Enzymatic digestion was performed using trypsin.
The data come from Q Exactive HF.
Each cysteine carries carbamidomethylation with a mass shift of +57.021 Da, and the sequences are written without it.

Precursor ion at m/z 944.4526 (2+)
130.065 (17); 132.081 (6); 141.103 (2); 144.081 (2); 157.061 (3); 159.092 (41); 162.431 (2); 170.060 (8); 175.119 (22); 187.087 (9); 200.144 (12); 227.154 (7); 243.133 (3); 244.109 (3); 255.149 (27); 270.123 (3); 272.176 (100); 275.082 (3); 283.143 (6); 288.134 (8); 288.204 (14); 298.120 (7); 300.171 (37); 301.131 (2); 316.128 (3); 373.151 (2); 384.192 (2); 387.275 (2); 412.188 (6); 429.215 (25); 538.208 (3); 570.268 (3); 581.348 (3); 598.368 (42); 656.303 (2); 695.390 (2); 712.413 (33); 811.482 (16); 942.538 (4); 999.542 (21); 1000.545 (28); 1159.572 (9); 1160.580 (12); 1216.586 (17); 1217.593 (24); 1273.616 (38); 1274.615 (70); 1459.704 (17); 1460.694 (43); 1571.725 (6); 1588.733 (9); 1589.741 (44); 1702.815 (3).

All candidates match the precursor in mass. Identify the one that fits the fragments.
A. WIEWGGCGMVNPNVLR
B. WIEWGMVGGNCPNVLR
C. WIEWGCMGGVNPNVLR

A.

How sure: 0.99
Interpreted peaks: 159.092 = immonium W | 175.119 = y1 | 243.133 = int. IE | 244.109 = int. WG | 272.176 = a2 | 275.082 = int. GGC | 288.134 = int. EW-CO | 288.204 = y2 | 298.120 = int. EW-H2O | 300.171 = b2 | 301.131 = int. WGG | 316.128 = int. EW | 373.151 = int. EWG | 387.275 = y3 | 429.215 = b3 | 581.348 = y5-NH3 | 598.368 = y5 | 695.390 = y6-NH3 | 712.413 = y6 | 811.482 = y7 | 999.542 = y9 | 1159.572 = y10 | 1160.580 = y10 iso1 | 1216.586 = y11 | 1217.593 = y11 iso1 | 1273.616 = y12 | 1459.704 = y13 | 1571.725 = y14-NH3 | 1588.733 = y14